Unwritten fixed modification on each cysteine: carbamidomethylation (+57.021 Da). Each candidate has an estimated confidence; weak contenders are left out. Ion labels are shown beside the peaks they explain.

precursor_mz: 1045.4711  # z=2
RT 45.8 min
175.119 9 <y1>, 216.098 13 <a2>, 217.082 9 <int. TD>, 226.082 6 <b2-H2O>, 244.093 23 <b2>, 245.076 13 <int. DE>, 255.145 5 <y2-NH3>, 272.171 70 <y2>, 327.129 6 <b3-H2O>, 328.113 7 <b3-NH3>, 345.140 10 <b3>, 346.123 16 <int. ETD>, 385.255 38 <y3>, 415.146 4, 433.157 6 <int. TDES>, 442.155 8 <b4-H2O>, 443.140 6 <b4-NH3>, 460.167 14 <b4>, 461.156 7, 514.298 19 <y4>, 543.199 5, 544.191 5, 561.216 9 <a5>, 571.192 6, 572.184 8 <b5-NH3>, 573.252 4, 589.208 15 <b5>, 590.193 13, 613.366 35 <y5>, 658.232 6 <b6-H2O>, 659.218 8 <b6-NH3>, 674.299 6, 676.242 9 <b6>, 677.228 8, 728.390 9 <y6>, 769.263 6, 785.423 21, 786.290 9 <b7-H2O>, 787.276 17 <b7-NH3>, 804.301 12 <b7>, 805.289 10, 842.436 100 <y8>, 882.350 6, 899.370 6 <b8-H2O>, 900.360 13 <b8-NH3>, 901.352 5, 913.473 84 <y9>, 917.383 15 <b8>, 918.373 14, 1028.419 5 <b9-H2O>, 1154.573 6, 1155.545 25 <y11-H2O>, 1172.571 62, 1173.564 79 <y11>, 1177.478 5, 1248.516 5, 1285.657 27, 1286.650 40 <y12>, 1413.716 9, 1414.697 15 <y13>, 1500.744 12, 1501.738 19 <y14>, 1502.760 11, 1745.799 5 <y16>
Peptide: NETDESQIQ(deam)MAGGDVELPR - 0.70 / NETDESQ(deam)IQMAGGDVELPR - 0.20 / NETDESQIQMAGGDVELPR isolated at M+1 - 0.10
From protein: Complexin-3 (CPLX3, Q8WVH0)
Residues: 85-103
Protein's organism: Homo sapiens
Precursor neutral mass: 2088.928 Da

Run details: Sample origin: Homo sapiens. Cleavage enzyme: trypsin. The fragments were produced by HCD.